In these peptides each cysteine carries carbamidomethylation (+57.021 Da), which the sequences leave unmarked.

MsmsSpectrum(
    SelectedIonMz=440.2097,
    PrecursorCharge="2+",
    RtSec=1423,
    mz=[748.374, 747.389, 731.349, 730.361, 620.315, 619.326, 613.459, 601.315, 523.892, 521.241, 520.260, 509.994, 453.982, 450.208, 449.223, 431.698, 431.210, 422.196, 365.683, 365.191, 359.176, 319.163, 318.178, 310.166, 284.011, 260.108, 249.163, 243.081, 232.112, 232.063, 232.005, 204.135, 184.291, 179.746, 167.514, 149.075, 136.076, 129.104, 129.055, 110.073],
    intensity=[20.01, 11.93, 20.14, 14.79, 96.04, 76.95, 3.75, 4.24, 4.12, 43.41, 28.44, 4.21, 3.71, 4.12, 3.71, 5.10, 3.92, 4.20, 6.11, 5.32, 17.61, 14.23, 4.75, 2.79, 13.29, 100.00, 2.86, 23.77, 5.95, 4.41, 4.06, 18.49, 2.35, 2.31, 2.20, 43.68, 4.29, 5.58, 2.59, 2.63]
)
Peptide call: MQVAMN[+0.9840]GK (confident)
PTMs: deamidation on N6
Molecular formula: C35H62N10O12S2
Protein: Aspartyl aminopeptidase (DNPEP, Q9ULA0)
Residues: 11-18
Species: Homo sapiens
Residues whose order the peaks leave open: G7-K8
Annotation: 129.104 = y1-H2O, 204.135 = y2, 232.112 = a2, 243.081 = b2-NH3, 260.108 = b2, 319.163 = y3, 359.176 = b3, 431.210 = parent-H2O^2, 431.698 = parent-NH3^2, 450.208 = y4, 521.241 = y5, 620.315 = y6, 731.349 = y7-NH3, 748.374 = y7

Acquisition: Sample from Homo sapiens. The peptide ions were fragmented by HCD.